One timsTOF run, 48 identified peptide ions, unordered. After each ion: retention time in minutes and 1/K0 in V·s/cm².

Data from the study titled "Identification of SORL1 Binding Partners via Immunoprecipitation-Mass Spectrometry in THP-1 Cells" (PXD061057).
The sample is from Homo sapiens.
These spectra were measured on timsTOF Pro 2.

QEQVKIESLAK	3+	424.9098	25.0	0.755
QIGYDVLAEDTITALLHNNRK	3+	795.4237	64.4	0.989
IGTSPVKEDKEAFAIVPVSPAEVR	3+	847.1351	47.7	0.988
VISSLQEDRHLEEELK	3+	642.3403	35.3	0.891
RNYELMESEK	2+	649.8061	20.2	0.918
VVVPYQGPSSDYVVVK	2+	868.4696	46.9	1.084
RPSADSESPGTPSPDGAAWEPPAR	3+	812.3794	34.2	0.891
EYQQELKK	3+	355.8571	11.6	0.673
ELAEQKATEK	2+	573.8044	8.3	0.855
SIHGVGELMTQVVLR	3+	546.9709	52.6	0.794
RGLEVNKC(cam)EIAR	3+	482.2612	19.3	0.782
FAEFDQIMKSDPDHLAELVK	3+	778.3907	60.1	1.017
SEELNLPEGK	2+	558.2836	29.6	0.865
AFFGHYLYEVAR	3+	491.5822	47.9	0.793
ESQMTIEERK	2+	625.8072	14.6	0.900
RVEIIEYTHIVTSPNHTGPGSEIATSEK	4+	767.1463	42.1	0.924
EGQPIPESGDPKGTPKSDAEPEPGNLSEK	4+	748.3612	29.3	0.934
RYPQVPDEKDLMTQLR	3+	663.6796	44.3	0.887
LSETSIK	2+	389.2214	16.4	0.731
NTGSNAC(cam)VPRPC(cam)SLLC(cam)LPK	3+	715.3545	46.8	0.858
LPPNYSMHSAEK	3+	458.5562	20.0	0.745
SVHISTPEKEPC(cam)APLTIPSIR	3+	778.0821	45.1	0.915
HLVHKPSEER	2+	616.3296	2.6	0.886
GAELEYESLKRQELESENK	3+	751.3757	32.3	0.918
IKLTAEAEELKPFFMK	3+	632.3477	53.8	0.942
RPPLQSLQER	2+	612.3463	20.1	0.910
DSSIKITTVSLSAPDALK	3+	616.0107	51.1	0.899
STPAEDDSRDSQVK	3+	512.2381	12.2	0.764
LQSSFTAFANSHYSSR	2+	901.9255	36.4	1.135
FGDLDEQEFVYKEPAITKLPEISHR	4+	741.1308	53.2	0.956
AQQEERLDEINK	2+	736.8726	19.8	0.986
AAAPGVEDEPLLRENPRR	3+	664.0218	31.0	0.864
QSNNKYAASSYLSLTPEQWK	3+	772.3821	48.4	0.892
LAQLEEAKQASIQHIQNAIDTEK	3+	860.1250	45.4	1.054
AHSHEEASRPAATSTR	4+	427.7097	2.3	0.793
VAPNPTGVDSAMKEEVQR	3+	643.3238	33.6	0.832
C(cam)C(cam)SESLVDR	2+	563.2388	19.0	0.869
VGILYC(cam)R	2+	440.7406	29.9	0.786
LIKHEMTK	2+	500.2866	2.7	0.825
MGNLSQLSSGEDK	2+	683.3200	29.1	0.967
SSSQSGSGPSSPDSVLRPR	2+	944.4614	24.7	1.093
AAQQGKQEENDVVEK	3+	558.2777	12.4	0.795
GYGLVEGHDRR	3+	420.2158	14.6	0.713
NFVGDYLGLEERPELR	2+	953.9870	53.9	1.157
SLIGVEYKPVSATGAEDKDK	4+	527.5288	33.7	0.841
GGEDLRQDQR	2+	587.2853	10.1	0.871
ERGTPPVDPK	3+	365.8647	13.0	0.692
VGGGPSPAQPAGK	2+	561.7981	14.5	0.832